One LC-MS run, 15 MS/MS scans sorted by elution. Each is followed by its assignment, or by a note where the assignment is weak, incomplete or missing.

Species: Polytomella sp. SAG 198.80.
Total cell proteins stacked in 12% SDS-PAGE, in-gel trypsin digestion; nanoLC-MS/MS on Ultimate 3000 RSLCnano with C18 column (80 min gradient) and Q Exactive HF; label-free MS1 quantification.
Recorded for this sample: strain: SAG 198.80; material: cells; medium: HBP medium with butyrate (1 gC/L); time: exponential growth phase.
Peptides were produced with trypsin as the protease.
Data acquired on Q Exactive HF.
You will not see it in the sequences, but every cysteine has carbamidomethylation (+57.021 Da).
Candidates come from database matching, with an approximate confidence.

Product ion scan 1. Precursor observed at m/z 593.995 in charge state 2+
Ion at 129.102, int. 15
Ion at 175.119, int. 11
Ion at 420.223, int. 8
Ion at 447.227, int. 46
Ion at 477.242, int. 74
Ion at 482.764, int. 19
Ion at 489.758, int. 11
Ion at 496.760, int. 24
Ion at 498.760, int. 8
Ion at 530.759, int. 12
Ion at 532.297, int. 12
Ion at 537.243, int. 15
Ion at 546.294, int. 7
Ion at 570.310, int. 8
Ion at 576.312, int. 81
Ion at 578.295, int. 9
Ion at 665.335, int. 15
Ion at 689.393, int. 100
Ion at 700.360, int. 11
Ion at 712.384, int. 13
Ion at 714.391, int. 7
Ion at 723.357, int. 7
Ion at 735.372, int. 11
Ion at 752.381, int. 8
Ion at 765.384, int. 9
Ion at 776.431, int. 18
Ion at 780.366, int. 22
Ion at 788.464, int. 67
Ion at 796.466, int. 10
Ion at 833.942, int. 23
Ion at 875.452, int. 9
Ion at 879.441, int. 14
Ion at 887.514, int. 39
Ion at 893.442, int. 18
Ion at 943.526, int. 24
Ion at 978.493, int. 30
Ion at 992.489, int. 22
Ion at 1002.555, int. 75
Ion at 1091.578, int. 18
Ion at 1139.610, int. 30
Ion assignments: no ion series assigned
Peptide call: unidentified
Measured neutral mass: 1185.975 Da
Part of the spectrum fits: LDKGQVHDVVLVGGSTR (3+, m/z 594.00): y(1) = 175.119, y(4) = 420.223, y(5) = 477.242, y(6) = 576.312, y(7) = 689.393, y(8) = 788.464, b(8) = 893.442, y(10) = 1002.555, b(10) = 1091.578, y(11) = 1139.610

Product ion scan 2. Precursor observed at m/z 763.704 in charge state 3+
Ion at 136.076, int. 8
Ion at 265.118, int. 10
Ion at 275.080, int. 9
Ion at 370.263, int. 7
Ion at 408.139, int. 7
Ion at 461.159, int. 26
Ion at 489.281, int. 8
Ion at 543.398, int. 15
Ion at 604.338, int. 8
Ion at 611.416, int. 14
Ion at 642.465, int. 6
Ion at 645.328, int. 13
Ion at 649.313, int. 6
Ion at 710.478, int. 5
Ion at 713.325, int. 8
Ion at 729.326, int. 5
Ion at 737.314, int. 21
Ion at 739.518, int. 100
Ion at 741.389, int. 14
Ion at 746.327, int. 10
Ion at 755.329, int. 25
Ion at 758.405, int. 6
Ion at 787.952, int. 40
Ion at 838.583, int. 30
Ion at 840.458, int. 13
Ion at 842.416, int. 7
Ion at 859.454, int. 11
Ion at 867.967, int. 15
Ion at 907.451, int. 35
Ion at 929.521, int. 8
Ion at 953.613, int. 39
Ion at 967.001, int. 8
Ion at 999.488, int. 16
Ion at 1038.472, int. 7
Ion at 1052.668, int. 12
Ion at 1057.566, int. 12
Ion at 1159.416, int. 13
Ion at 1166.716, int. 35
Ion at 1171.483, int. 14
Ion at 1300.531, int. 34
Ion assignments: no ion series assigned
Peptide call: no reliable match
Measured neutral mass: 2288.090 Da

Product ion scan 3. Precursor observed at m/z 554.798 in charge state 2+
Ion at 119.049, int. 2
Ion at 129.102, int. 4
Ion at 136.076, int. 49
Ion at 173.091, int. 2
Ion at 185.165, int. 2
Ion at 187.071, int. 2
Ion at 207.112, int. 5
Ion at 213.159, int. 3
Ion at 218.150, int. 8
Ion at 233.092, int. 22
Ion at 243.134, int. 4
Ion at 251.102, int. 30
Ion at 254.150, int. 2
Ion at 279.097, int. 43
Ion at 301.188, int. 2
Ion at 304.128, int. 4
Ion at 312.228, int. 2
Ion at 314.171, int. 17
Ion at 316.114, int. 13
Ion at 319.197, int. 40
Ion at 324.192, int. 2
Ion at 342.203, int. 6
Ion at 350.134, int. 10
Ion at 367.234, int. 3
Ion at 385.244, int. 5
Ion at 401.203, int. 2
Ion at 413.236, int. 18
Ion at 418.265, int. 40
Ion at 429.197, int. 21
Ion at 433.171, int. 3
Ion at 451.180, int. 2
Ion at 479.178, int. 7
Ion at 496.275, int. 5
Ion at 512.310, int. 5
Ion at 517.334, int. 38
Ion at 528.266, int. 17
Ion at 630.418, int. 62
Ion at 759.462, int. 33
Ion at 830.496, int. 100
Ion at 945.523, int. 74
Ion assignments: no ion series assigned
Peptide call: no confident match
Measured neutral mass: 1107.581 Da

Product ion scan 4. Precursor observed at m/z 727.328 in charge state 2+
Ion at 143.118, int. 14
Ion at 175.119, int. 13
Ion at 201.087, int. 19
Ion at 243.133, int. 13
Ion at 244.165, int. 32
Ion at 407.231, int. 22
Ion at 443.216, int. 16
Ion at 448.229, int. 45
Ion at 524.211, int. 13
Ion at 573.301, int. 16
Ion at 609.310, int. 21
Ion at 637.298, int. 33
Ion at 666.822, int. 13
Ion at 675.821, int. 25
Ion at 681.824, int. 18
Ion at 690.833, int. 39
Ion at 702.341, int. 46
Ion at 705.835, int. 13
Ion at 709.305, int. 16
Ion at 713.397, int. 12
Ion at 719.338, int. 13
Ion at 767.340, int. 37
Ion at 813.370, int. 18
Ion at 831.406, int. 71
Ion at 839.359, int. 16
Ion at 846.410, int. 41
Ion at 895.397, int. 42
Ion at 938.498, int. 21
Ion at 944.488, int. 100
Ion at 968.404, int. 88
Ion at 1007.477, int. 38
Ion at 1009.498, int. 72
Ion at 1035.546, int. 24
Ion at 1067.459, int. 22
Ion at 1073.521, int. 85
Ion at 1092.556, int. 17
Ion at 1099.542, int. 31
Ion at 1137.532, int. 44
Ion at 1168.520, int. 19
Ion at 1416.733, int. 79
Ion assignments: no ion series assigned
Peptide call: no peptide assigned
Measured neutral mass: 1452.641 Da

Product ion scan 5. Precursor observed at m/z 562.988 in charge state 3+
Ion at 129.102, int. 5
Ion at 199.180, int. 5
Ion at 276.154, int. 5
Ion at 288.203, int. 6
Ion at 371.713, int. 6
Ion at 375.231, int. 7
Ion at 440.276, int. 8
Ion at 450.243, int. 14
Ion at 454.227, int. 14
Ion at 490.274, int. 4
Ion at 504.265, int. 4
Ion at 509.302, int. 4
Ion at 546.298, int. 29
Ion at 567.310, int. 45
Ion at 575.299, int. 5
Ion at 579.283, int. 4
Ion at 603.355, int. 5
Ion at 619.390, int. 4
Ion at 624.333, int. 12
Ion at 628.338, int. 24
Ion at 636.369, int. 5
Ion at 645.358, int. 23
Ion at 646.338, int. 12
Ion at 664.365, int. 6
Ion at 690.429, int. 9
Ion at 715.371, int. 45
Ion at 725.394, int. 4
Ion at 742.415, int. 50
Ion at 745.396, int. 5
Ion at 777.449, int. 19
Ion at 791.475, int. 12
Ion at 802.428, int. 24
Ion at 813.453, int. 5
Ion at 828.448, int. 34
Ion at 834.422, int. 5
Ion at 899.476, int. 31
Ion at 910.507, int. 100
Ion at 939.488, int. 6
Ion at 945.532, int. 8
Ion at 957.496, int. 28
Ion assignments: no ion series assigned
Peptide call: no reliable match
Measured neutral mass: 1685.942 Da

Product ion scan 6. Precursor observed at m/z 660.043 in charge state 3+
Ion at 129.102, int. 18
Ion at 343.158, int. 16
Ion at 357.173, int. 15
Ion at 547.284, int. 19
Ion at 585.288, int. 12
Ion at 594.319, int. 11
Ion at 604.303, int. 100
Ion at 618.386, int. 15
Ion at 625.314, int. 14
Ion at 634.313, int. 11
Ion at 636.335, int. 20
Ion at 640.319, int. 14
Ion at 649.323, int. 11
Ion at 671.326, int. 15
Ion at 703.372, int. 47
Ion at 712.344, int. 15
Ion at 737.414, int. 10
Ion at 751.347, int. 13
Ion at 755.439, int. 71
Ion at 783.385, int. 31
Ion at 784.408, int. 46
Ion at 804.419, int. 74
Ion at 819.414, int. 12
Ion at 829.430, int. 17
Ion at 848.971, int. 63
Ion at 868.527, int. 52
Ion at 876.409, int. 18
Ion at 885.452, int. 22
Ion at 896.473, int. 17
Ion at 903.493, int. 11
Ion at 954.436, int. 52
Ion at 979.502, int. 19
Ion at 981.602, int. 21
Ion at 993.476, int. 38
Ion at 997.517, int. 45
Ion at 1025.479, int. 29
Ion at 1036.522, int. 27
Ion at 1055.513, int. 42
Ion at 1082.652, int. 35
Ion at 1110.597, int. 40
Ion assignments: y(7) = 737.414, y(1)-H2O = 129.102
Peptide call: AAFVLVAGGLGERLGYSGIK
Match confidence: low
Measured neutral mass: 1977.107 Da

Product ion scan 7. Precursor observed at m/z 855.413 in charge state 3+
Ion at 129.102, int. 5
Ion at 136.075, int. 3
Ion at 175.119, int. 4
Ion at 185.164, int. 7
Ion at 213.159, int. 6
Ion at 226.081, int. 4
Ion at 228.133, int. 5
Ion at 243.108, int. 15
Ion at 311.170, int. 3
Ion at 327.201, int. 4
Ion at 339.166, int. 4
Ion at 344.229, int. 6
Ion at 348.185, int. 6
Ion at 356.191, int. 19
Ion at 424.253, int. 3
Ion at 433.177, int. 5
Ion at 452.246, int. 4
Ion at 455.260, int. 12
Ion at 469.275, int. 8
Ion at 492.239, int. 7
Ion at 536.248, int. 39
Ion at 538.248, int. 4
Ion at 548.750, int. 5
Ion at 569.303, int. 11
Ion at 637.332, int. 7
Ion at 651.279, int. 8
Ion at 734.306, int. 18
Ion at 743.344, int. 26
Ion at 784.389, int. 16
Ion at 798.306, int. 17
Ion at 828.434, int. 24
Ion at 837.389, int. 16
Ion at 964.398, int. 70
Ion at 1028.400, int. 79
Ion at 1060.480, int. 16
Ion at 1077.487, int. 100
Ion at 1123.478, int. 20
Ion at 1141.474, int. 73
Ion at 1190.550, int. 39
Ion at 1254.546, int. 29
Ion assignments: no ion series assigned
Peptide call: no reliable match
Measured neutral mass: 2563.217 Da

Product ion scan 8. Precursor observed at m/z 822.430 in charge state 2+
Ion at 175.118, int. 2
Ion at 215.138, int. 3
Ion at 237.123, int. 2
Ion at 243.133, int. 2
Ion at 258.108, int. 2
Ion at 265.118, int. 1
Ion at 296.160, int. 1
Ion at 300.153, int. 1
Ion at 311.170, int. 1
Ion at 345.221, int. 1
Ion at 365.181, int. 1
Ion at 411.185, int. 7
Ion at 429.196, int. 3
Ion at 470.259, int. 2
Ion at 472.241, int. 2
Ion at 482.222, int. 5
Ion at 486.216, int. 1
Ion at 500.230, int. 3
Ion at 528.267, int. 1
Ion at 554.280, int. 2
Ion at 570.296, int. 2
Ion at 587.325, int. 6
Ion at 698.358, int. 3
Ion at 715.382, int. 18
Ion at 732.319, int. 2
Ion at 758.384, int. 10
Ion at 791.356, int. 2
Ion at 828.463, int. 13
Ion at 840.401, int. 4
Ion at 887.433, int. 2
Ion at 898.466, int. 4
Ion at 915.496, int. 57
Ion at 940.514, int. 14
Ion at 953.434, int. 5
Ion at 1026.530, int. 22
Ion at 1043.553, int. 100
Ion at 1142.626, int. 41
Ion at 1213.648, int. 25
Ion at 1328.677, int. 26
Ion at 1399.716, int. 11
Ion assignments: no ion series assigned
Peptide call: unknown
Measured neutral mass: 1642.845 Da

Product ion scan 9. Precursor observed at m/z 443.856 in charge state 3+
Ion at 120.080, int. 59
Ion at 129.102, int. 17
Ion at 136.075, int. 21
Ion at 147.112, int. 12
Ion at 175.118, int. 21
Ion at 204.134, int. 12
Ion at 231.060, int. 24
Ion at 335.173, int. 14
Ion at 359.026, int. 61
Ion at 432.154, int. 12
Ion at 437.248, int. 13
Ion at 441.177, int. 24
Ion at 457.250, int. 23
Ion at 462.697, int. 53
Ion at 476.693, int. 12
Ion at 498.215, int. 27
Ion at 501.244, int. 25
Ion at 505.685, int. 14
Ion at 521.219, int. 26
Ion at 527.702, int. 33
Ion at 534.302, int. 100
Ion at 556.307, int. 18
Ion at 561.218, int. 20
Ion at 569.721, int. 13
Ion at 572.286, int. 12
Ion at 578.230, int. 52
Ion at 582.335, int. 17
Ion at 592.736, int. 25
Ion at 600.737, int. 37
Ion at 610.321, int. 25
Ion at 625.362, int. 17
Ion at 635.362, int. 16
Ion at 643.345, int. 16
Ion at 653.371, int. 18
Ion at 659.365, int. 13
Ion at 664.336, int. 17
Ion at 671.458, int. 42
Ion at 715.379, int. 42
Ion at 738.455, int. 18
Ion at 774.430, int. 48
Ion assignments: no ion series assigned
Peptide call: no reliable match
Measured neutral mass: 1328.546 Da

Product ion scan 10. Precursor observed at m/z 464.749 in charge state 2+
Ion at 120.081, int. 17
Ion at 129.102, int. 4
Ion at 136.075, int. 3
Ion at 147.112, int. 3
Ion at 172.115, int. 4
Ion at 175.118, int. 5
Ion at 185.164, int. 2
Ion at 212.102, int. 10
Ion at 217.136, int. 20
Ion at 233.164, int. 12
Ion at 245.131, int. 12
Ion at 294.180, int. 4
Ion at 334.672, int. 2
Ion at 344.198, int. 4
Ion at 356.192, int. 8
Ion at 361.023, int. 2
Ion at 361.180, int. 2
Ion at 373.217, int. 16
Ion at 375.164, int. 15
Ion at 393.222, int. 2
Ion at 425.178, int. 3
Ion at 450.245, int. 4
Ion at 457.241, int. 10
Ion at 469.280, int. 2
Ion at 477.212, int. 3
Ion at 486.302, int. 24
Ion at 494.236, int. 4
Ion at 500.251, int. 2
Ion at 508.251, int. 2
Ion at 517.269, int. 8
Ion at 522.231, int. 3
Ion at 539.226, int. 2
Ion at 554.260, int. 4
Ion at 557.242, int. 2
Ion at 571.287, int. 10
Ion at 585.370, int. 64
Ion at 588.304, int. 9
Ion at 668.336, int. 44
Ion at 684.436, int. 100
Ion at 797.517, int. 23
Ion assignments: y(1) +K = 147.112, y(2) +F = 294.180, y(3) +Y = 457.241, y(4) +N = 571.287, y(5) +P = 668.336, y(5)^2 = 334.672, y(1)-H2O = 129.102, y(4)-NH3 = 554.260, a(2) = 233.164, int PNY = 375.164, int NYF = 425.178, int PNYF = 522.231, imm F = 120.081, imm Y = 136.075
Peptide call: FLPNYFK
Match confidence: fairly high
Theoretical neutral mass: 927.4854 Da
Measured neutral mass: 927.483 Da

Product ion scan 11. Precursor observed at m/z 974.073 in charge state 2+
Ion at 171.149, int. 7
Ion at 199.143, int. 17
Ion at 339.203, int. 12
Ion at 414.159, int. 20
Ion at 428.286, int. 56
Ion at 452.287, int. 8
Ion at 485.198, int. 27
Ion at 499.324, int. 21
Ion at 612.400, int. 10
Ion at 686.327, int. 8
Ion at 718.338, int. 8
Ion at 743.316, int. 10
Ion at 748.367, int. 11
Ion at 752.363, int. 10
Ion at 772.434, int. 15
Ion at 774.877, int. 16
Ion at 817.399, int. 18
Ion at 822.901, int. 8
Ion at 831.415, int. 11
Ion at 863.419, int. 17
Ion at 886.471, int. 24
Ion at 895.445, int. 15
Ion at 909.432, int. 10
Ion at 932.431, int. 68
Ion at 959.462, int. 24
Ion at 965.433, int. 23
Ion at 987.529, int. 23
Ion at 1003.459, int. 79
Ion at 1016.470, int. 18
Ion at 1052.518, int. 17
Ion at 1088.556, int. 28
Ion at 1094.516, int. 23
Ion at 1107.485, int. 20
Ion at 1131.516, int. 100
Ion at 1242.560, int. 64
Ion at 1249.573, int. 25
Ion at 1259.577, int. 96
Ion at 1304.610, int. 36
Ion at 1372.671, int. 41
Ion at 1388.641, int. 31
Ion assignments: no ion series assigned
Peptide call: none found
Measured neutral mass: 1946.131 Da

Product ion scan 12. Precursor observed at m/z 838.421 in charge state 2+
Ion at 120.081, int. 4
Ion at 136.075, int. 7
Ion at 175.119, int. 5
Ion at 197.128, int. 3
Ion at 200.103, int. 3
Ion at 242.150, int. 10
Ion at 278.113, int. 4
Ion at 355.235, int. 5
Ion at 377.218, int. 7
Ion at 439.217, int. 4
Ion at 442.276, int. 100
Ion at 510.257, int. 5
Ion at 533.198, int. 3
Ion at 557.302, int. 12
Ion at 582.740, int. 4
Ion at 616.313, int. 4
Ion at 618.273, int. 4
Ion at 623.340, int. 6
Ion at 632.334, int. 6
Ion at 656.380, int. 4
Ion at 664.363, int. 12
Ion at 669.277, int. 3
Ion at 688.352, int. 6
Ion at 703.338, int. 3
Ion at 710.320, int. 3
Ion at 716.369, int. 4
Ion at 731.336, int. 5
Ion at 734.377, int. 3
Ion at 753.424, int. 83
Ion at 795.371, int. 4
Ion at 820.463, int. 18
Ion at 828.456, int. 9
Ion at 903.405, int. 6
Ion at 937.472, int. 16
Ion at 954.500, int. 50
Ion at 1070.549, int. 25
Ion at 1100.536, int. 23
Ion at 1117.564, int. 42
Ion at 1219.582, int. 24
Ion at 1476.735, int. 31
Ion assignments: y(3) +YEK = 439.217, y(4) +A = 510.257, y(5) +L = 623.340, y(9) = 1070.549, y(13) = 1476.735, b(2) +AQ = 200.103, imm F = 120.081, imm Y = 136.075
Peptide call: AQGYSVSFNVLAYEK
Match confidence: medium
Measured neutral mass: 1674.827 Da

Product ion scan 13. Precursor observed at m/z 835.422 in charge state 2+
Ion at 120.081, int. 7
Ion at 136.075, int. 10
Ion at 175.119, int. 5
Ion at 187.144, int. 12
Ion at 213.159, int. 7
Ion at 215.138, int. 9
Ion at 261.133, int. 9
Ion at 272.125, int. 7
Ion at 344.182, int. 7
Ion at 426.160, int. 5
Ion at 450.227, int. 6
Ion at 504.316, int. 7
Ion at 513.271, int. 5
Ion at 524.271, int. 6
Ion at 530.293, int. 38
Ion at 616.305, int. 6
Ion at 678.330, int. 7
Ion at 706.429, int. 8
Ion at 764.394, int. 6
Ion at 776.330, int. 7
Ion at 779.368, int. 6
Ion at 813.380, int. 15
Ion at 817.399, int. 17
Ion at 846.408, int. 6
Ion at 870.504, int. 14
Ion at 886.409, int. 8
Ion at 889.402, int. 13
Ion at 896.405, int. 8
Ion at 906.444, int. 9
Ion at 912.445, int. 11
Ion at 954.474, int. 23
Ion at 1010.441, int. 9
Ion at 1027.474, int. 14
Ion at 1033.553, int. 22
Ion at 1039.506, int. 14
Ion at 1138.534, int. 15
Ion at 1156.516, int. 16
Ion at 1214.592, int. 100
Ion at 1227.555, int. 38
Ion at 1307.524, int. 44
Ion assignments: y(5) = 530.293, y(8) +LNI = 870.504, b(3) +DVG = 272.125, y(5)-NH3 = 513.271, b(9)-NH3 = 1010.441, imm F = 120.081, imm Y = 136.075
Peptide call: DVGMSFYLNIPQSAK
Match confidence: fairly high
Theoretical neutral mass: 1668.8181 Da
Measured neutral mass: 1668.829 Da

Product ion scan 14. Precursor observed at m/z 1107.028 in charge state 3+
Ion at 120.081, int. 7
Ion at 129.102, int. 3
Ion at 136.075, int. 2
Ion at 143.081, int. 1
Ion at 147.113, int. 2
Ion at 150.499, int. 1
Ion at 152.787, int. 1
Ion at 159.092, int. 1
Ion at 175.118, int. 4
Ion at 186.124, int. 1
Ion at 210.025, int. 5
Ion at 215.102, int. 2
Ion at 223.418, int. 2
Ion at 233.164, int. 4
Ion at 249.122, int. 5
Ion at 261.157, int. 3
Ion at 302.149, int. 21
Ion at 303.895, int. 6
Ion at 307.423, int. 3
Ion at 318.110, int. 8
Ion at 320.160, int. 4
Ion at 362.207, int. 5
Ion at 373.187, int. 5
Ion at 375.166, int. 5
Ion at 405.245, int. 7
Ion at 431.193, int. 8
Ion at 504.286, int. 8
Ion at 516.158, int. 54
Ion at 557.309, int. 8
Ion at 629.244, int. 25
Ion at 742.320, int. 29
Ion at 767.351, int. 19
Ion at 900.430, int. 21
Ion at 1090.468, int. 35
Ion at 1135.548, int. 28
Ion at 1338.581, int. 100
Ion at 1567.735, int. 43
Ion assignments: no ion series assigned
Peptide call: no reliable match
Measured neutral mass: 3318.062 Da

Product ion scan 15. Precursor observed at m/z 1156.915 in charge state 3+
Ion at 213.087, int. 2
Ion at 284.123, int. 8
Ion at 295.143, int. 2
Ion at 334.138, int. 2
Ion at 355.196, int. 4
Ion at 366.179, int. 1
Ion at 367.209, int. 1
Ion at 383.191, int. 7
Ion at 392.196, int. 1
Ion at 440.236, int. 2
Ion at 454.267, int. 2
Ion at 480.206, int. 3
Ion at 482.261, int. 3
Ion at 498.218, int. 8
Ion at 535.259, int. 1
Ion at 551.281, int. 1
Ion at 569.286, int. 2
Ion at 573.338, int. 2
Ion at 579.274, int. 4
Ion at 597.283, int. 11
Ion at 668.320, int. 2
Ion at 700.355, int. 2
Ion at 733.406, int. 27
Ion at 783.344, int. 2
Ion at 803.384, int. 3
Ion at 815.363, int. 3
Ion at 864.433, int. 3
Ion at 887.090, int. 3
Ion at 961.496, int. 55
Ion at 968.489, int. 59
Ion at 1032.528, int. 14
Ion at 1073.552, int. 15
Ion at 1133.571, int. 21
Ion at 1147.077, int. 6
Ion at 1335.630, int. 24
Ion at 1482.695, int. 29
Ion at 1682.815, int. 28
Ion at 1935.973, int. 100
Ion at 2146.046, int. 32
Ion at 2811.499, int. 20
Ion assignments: y(3) +HQR = 440.236, y(6) +PPV = 733.406, y(6)^2 = 367.209, y(7) +M = 864.433, y(8) +P = 961.496, y(9) +A = 1032.528, y(10) +T = 1133.571, y(12) +SD = 1335.630, y(12)^2 = 668.320, y(13) +F = 1482.695, y(15) +SL = 1682.815, y(18) +PGV = 1935.973, y(18)^2 = 968.489, y(20)^2 +PI = 1073.552, y(21)^2 +F = 1147.077, b(5) = 498.218, b(6) +V = 597.283, b(5)-H2O = 480.206, b(6)-H2O = 579.274, a(6) = 569.286, int PD = 213.087, int PDA = 284.123, int FF = 295.143, int DAF = 334.138, int AFF = 366.179, int VPDA = 383.191, int FFP = 392.196
Peptide call: DVPDAVVDAFFFPIPGVSLFSDTAPMPPVHQR
Match confidence: fairly high
Theoretical neutral mass: 3467.7224 Da
Measured neutral mass: 3467.723 Da